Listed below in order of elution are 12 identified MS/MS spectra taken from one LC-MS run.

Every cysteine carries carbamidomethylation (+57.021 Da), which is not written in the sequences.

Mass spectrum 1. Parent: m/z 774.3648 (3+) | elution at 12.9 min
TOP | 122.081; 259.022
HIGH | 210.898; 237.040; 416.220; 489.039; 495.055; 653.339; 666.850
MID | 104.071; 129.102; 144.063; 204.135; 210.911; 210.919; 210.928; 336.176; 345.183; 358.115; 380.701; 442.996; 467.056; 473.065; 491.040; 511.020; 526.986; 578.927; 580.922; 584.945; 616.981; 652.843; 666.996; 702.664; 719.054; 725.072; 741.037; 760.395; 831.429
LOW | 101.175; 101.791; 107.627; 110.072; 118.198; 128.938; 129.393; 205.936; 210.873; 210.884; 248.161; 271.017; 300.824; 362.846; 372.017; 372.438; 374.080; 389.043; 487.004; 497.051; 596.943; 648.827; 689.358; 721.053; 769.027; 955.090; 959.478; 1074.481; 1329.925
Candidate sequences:
1. RSTATTAAAAGSGGSGSNSSEQHTK (prob. 90%)
Marked peaks:
ion	m/z
y2	248.16
y10	1074.48
b3	345.18
b4	416.22
b7	689.36
b8	760.40
b8²⁺	380.70
b9	831.43
b11	959.48
y1-H2O	129.10
b7-H2O²⁺	336.18
imm(H)	110.07

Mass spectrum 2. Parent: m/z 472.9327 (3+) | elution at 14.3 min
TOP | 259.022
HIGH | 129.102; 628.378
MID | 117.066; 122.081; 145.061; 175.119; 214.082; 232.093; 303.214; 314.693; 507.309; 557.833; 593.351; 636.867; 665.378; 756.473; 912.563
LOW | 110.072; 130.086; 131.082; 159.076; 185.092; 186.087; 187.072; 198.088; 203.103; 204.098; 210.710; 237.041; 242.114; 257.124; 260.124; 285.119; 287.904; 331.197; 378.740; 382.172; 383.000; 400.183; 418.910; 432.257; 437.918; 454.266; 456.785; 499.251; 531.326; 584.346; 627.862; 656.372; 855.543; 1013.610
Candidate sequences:
1. SGSATTGVKPVEKR (prob. 99%)
Marked peaks:
ion	m/z
y1	175.12
y2	303.21
y3	432.26
y4	531.33
y5	628.38
y5²⁺	314.69
y6	756.47
y6²⁺	378.74
y7	855.54
y8	912.56
y8²⁺	456.79
y9	1013.61
y9²⁺	507.31
y10²⁺	557.83
y11²⁺	593.35
y12²⁺	636.87
y13²⁺	665.38
b2	145.06
b3	232.09
y11-H2O²⁺	584.35
y12-H2O²⁺	627.86
y13-H2O²⁺	656.37
b3-H2O	214.08
b4-H2O	285.12
a2	117.07
a3	204.10
SA-CO internal	131.08
SA internal	159.08
TT-H2O internal	185.09
TT internal	203.10
SAT-H2O internal	242.11
SAT internal	260.12
KPVE internal	454.27

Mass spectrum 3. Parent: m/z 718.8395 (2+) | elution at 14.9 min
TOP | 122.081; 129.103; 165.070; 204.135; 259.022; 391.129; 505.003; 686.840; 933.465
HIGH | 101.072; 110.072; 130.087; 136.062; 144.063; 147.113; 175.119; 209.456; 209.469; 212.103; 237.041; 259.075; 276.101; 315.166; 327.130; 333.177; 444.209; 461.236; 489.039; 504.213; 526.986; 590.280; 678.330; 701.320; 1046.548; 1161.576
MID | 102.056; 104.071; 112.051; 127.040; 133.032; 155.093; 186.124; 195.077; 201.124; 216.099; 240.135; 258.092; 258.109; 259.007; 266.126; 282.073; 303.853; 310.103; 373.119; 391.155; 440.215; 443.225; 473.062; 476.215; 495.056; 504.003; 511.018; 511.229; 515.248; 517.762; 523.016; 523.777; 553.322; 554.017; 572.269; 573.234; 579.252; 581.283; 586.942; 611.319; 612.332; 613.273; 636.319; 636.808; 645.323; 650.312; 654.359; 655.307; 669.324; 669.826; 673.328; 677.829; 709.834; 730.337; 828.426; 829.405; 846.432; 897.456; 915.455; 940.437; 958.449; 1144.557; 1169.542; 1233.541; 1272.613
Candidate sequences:
1. M[+15.9949]QDLSQKEQEGK (prob. 99%)
Marked peaks:
ion	m/z
y1	147.11
y2	204.14
y3	333.18
y4	461.24
y5	590.28
y7	846.43
y8	933.47
y9	1046.55
y9²⁺	523.78
y10	1161.58
y11²⁺	645.32
b2	276.10
b3	391.13
b4	504.21
b10	1233.54
y1-H2O	129.10
y1-NH3	130.09
y2-H2O	186.12
y3-H2O	315.17
y4-H2O	443.23
y4-NH3	444.21
y5-H2O	572.27
y7-H2O	828.43
y7-NH3	829.41
y8-H2O	915.46
y10-NH3	1144.56
y11-NH3	1272.61
y11-H2O²⁺	636.32
y11-NH3²⁺	636.81
b2-CH4SO	212.10
b2-H2O	258.09
b2-NH3	259.08
b3-CH4SO	327.13
b3-H2O	373.12
b4-CH4SO	440.22
b5-H2O	573.23
b6-CH4SO	655.31
b10-CH4SO	1169.54
a4	476.22
precursor-CH4SO²⁺	686.84
precursor-H2O²⁺	709.83
KEQE internal	515.25
imm(Q)	101.07
imm(E)	102.06

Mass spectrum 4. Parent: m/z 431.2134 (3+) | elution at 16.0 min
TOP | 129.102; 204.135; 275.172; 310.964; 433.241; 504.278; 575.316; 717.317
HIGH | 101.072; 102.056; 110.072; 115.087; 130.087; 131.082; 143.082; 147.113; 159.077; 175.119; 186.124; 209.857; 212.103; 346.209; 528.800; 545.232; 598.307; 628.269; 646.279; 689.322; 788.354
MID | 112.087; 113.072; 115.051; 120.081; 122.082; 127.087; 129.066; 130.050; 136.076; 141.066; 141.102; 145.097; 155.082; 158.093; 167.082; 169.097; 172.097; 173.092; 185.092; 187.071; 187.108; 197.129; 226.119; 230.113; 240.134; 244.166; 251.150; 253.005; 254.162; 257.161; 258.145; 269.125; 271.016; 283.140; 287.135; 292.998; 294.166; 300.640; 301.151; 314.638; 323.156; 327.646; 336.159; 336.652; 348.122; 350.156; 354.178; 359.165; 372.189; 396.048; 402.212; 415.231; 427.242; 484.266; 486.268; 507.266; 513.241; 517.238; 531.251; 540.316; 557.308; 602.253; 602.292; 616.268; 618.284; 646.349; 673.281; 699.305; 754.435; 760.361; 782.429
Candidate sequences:
1. DSRGETAAASAAGK (prob. 99%)
Marked peaks:
ion	m/z
y1	147.11
y2	204.14
y3	275.17
y4	346.21
y5	433.24
y6	504.28
y7	575.32
y8	646.35
b3	359.17
b5	545.23
b6	646.28
b7	717.32
b8	788.35
y1-H2O	129.10
y1-NH3	130.09
y2-H2O	186.12
y2-NH3	187.11
y3-H2O	257.16
y3-NH3	258.15
y5-H2O	415.23
y6-H2O	486.27
y7-H2O	557.31
b6-H2O	628.27
b6-H2O²⁺	314.64
b7-H2O	699.31
b7-H2O²⁺	350.16
a5	517.24
a6	618.28
a7	689.32
a8	760.36
AG-CO internal	101.07
AA-CO internal	115.09
AG internal	129.07
AS-CO internal	131.08
AS-H2O internal	141.07
AA internal	143.08
TA-CO internal	145.10
TA-H2O internal	155.08
AS internal	159.08
TA internal	173.09
GE internal	187.07
AAS-H2O internal	212.10
AAS internal	230.11
SAAG internal	287.14
AAAS internal	301.15
imm(E)	102.06
imm(R-NH3)	112.09

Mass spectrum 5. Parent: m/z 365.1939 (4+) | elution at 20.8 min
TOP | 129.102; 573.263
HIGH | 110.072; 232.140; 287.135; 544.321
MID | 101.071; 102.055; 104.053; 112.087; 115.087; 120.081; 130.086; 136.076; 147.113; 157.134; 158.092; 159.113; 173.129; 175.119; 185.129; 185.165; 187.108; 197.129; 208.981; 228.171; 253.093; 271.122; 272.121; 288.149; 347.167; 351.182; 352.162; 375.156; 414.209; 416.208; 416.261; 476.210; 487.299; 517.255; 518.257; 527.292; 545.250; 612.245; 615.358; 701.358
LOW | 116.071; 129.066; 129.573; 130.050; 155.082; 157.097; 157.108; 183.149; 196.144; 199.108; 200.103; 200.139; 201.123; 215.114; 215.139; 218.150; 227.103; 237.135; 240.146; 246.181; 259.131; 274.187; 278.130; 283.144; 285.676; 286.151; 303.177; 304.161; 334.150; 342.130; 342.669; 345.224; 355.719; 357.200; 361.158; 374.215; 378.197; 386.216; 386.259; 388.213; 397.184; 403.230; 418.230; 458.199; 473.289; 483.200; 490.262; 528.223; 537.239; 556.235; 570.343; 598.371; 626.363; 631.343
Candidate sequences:
1. MRQELVKPEDGR (prob. 99%)
Marked peaks:
ion	m/z
y1	175.12
y2	232.14
y3	347.17
y4	476.21
y5	573.26
y5²⁺	287.14
y6	701.36
y6²⁺	351.18
b2	288.15
b3	416.21
b4	545.25
y1-H2O	157.11
y1-NH3	158.09
y2-NH3	215.11
y4-H2O	458.20
y5-NH3	556.24
y5-H2O²⁺	278.13
y6-NH3²⁺	342.67
b2-NH3	271.12
b4-NH3	528.22
a3	388.21
a4	517.26
PED internal	342.13
RQE internal	414.21
RQEL internal	527.29
imm(Q)	101.07
imm(E)	102.06
imm(M)	104.05
imm(R-NH3)	112.09

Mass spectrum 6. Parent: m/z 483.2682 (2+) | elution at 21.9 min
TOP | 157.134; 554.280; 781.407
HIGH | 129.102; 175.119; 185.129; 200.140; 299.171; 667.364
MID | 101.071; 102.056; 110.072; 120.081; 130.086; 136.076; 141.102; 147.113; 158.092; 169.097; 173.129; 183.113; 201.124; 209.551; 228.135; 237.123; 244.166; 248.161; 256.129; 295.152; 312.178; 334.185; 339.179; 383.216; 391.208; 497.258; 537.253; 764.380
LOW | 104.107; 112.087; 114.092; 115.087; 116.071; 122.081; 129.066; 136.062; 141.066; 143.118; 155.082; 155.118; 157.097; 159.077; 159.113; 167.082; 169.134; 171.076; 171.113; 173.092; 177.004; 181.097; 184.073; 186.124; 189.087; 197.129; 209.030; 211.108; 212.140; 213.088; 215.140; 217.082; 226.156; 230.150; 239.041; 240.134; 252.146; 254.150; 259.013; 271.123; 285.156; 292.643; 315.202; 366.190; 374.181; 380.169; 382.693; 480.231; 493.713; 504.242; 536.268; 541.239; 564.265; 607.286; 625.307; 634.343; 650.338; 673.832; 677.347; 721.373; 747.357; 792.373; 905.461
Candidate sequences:
1. AINLGNAHR (prob. 99%)
Marked peaks:
ion	m/z
y1	175.12
y2	312.18
y3	383.22
y4	497.26
y5	554.28
y6	667.36
y6²⁺	334.19
y7	781.41
y7²⁺	391.21
b2	185.13
b3	299.17
y1-NH3	158.09
y2-NH3	295.15
y3-NH3	366.19
y4-NH3	480.23
y5-NH3	537.25
y6-NH3	650.34
y7-NH3	764.38
y7-NH3²⁺	382.69
a2	157.13
LG-CO internal	143.12
LG internal	171.11
IN-CO internal	200.14
IN internal	228.14
NLG internal	285.16
GNAH internal	380.17
imm(H)	110.07
imm(R-NH3)	112.09

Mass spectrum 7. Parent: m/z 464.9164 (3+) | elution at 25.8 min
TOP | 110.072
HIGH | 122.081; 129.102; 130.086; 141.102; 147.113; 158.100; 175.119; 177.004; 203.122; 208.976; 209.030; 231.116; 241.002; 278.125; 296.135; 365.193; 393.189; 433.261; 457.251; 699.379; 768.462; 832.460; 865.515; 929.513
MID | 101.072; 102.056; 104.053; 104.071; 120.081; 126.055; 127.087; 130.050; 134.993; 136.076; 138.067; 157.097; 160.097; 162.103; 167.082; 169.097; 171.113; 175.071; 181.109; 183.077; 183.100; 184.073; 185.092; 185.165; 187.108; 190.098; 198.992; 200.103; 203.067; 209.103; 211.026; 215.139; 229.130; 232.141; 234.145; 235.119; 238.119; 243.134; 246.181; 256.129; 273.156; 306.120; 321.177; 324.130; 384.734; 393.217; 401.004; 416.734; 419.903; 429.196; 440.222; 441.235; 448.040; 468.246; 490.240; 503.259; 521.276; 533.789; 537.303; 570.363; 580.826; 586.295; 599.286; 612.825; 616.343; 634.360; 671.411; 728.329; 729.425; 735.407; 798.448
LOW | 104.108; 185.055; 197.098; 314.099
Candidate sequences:
1. APSAHPPTLQM[+15.9949]VK (prob. 99%)
Marked peaks:
ion	m/z
y1	147.11
y2	246.18
y3	393.22
y4	521.28
y5	634.36
y6	735.41
y7	832.46
y7²⁺	416.73
y8	929.51
y9²⁺	533.79
y11²⁺	612.83
y12³⁺	441.24
b2	169.10
b3	256.13
y1-H2O	129.10
y1-NH3	130.09
y5-CH4SO	570.36
y6-CH4SO	671.41
y7-CH4SO	768.46
y7-CH4SO²⁺	384.73
y8-CH4SO	865.52
y11-CH4SO²⁺	580.83
b3-H2O	238.12
a2	141.10
SAH-H2O internal	278.13
SAH internal	296.14
PSAH internal	393.19
PSAHP internal	490.24
PPTLQ internal	537.30
imm(Q)	101.07
imm(M)	104.05
imm(H)	110.07

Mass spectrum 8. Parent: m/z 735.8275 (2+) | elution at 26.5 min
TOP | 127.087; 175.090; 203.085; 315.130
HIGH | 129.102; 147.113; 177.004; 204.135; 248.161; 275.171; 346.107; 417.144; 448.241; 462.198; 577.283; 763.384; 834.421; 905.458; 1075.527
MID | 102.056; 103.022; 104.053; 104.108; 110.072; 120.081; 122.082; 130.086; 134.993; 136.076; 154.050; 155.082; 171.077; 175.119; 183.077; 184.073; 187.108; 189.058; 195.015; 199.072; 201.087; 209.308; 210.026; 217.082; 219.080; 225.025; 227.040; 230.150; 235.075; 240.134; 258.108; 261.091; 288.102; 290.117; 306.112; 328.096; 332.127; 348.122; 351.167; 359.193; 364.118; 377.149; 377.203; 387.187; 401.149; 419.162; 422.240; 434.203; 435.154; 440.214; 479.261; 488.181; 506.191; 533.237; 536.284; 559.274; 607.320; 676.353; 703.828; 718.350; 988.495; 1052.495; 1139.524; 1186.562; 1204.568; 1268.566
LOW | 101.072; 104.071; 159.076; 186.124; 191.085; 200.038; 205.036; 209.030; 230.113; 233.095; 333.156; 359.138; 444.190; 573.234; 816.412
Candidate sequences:
1. AMESM[+15.9949]AASVEAETK (prob. 99%)
Marked peaks:
ion	m/z
y1	147.11
y2	248.16
y3	377.20
y4	448.24
y5	577.28
y6	676.35
y7	763.38
y8	834.42
y9	905.46
y10	1052.50
y11	1139.52
y12	1268.57
b2	203.09
b3	332.13
b4	419.16
y1-H2O	129.10
y1-NH3	130.09
y2-H2O	230.15
y3-H2O	359.19
y5-H2O	559.27
y8-H2O	816.41
y10-CH4SO	988.50
y11-CH4SO	1075.53
y12-CH4SO	1204.57
b4-H2O	401.15
b6-CH4SO	573.23
a2	175.09
precursor-CH4SO²⁺	703.83
AS internal	159.08
EA-H2O internal	183.08
SV internal	187.11
M[+15.9949]A-CO internal	191.09
ES-H2O internal	199.07
EA internal	201.09
ES internal	217.08
M[+15.9949]A internal	219.08
AAS internal	230.11
ME-CO internal	233.10
SM[+15.9949] internal	235.08
ME internal	261.09
SM[+15.9949]A-H2O internal	288.10
M[+15.9949]AA internal	290.12
SM[+15.9949]A internal	306.11
ESM[+15.9949]-H2O internal	346.11
MES internal	348.12
ESM[+15.9949] internal	364.12
SM[+15.9949]AA internal	377.15
ASVE internal	387.19
ESM[+15.9949]A internal	435.15
imm(E)	102.06
imm(M)	104.05

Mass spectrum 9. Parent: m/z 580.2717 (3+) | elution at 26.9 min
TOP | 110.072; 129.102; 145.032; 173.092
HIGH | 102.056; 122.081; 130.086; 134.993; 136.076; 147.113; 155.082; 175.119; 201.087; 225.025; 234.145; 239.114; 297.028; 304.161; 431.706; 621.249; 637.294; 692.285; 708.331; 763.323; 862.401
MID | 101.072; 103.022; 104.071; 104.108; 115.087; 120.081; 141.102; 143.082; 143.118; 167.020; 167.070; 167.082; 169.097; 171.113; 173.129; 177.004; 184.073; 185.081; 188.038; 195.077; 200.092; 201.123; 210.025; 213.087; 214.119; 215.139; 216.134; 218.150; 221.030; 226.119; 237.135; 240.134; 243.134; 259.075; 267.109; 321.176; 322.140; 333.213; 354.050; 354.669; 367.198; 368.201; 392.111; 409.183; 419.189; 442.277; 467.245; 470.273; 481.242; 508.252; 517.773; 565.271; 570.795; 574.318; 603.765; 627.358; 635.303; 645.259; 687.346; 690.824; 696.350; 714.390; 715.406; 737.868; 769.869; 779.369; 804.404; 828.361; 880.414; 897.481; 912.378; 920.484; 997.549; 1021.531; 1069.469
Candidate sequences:
1. AEM[+15.9949]EDLHAQLDHVSK (prob. 90%)
Marked peaks:
ion	m/z
y1	147.11
y2	234.15
y3	333.21
y4	470.27
y8	897.48
y9²⁺	517.77
y10²⁺	574.32
y12²⁺	696.35
y13²⁺	769.87
b2	201.09
y1-H2O	129.10
y1-NH3	130.09
y2-H2O	216.13
y12-H2O²⁺	687.35
y13-CH4SO²⁺	737.87
a2	173.09
M[+15.9949]ED internal	392.11
imm(Q)	101.07
imm(E)	102.06
imm(H)	110.07

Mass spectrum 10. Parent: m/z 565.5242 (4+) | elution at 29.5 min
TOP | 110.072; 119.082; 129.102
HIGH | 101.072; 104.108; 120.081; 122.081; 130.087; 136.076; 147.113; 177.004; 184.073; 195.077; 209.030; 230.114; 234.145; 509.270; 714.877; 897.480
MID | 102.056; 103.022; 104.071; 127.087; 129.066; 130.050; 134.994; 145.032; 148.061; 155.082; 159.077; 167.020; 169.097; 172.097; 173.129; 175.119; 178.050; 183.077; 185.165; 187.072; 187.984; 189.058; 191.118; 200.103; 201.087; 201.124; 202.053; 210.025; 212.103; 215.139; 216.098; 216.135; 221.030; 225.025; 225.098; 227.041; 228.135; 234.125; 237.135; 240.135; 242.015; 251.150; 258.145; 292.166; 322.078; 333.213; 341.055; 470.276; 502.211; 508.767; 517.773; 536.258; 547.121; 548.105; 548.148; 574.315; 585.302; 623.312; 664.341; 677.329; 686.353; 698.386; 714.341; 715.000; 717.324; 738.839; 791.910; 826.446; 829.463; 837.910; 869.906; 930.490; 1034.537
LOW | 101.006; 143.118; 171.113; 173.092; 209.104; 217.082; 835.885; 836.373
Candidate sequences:
1. TQYKAEM[+15.9949]EDLHAQLDHVSK (prob. 99%)
Marked peaks:
ion	m/z
y1	147.11
y2	234.15
y3	333.21
y4	470.28
y5	585.30
y6	698.39
y7	826.45
y8	897.48
y9	1034.54
y9²⁺	517.77
y10²⁺	574.32
y15²⁺	869.91
y17³⁺	677.33
b2	230.11
b12²⁺	717.32
y1-H2O	129.10
y1-NH3	130.09
y2-H2O	216.14
y9-H2O²⁺	508.77
y11-NH3²⁺	623.31
y15-CH4SO²⁺	837.91
b2-H2O	212.10
imm(Q)	101.07
imm(E)	102.06
imm(H)	110.07
imm(Y)	136.08

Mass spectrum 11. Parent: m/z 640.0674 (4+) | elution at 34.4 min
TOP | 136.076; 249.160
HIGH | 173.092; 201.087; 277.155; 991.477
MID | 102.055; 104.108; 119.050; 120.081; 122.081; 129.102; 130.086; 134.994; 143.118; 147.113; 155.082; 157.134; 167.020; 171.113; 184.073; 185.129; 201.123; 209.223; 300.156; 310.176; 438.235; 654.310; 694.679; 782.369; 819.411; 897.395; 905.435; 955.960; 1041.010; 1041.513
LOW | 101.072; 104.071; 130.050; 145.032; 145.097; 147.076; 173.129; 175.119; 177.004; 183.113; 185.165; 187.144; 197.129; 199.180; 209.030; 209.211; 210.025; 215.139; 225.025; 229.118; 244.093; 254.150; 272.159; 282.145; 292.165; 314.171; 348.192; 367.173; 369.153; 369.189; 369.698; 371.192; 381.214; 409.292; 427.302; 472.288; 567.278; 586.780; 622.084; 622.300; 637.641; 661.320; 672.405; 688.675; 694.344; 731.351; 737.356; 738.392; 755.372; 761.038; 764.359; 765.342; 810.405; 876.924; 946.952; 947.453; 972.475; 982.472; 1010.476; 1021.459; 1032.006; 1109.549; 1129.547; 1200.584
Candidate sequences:
1. YLAEVATGDERKDVIDQSEGAYK (prob. 99%)
Marked peaks:
ion	m/z
y1	147.11
y2	310.18
y3	381.21
y4	438.24
y5	567.28
y6	654.31
y7	782.37
y8	897.40
y9	1010.48
y10	1109.55
y14²⁺	819.41
y15²⁺	876.92
y16²⁺	905.44
y17²⁺	955.96
y17³⁺	637.64
y18²⁺	991.48
y18³⁺	661.32
y19²⁺	1041.01
y19³⁺	694.34
y20³⁺	737.36
y21³⁺	761.04
b2	277.16
b3	348.19
y1-H2O	129.10
y1-NH3	130.09
y2-H2O	292.17
y2-NH3²⁺	147.08
y7-H2O	764.36
y7-NH3	765.34
y14-H2O²⁺	810.41
y17-H2O²⁺	946.95
y17-NH3²⁺	947.45
y18-H2O²⁺	982.47
y19-H2O²⁺	1032.01
a2	249.16
VA-CO internal	143.12
AT-CO internal	145.10
AT-H2O internal	155.08
LA-CO internal	157.13
VA internal	171.11
AT internal	173.09
LA internal	185.13
AE internal	201.09
EV-CO internal	201.12
EV internal	229.12
DQ internal	244.09
VAT-H2O internal	254.15
VAT internal	272.16
AEV-H2O internal	282.15
AEV internal	300.16
LAE internal	314.17
AEVA internal	371.19
imm(Q)	101.07
imm(E)	102.06
imm(Y)	136.08
y19³⁺ iso1	694.68
y19²⁺ iso1	1041.51

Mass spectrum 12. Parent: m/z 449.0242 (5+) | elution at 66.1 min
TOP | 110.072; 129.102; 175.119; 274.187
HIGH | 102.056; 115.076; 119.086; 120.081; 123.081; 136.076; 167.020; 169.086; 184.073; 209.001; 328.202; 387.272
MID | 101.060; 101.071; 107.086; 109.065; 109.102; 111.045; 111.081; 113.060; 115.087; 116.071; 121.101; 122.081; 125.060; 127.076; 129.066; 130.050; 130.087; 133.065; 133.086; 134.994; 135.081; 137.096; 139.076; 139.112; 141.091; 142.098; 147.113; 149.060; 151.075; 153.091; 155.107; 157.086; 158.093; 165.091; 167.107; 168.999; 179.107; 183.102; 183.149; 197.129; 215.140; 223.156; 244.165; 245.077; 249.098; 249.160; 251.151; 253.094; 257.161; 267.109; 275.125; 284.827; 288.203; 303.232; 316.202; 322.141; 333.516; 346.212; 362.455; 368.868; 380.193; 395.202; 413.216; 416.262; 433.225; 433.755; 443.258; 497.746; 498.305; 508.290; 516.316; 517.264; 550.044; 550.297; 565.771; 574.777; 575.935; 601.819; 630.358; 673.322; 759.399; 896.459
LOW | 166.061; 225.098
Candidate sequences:
1. LKEHLEDEVDHHENEIVR (prob. 98%)
Marked peaks:
ion	m/z
y1	175.12
y2	274.19
y3	387.27
y4	516.32
y5	630.36
y6	759.40
y7	896.46
y8²⁺	517.26
y9²⁺	574.78
b4	508.29
b7²⁺	433.23
b8²⁺	497.75
b11²⁺	673.32
b14³⁺	575.94
y1-NH3	158.09
y2-NH3	257.16
y4-H2O	498.31
y9-H2O²⁺	565.77
EHL internal	380.19
KEH internal	395.20
imm(E)	102.06
imm(H)	110.07

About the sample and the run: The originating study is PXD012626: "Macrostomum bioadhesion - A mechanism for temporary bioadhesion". The sample originates from Macrostomum lignano. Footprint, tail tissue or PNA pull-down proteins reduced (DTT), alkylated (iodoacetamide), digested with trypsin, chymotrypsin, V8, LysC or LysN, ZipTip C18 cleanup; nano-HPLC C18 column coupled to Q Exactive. Enzymatic digestion was performed using trypsin. Which instrument and fragmentation? Q Exactive and HCD.